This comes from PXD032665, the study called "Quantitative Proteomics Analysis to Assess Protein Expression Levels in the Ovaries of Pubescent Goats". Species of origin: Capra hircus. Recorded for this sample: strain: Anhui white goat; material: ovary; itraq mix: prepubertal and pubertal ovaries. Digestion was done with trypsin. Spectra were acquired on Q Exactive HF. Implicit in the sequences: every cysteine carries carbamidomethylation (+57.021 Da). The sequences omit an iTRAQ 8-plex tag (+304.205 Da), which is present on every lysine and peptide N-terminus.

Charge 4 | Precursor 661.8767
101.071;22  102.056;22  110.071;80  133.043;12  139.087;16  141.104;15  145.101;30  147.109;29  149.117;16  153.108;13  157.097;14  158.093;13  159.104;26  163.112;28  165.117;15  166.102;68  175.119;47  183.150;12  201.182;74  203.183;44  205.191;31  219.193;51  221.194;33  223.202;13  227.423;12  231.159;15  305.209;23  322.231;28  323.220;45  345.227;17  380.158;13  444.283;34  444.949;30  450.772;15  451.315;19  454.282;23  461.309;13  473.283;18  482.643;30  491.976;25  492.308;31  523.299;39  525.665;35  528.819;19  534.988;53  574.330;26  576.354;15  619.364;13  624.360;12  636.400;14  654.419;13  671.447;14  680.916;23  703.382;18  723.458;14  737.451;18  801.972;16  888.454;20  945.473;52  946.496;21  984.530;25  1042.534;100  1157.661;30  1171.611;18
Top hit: RPIPCKLEPGGGAETQAVR
Estimated probability: 0.99
Close rivals: none found
Mods: only the fixed ones
Theoretical neutral mass: 2643.4740 Da
Error: +1.4 ppm
Bonds covered: 13 of 18
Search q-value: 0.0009
Identified fragments:
mz,ion
175.119,y1 +R
345.227,y3 +AV
473.283,y4 +Q
574.330,y5 +T
703.382,y6 +E
888.454,y9 +GGA
945.473,y10 +G
1042.534,y11 +P
461.309,b1 +R
231.159,b1(2+)
671.447,b3 +PI
680.916,b6(2+) +PCK
454.282,b6(3+)
737.451,b7(2+) +L
491.976,b7(3+)
801.972,b8(2+) +E
534.988,b8(3+)
624.360,b12(3+)
158.093,y1-17
654.419,b3-17
101.071,imm. Q
102.056,imm. E
133.043,imm. C(cam)
305.209,cleaved tag
492.308,b7(3+) iso1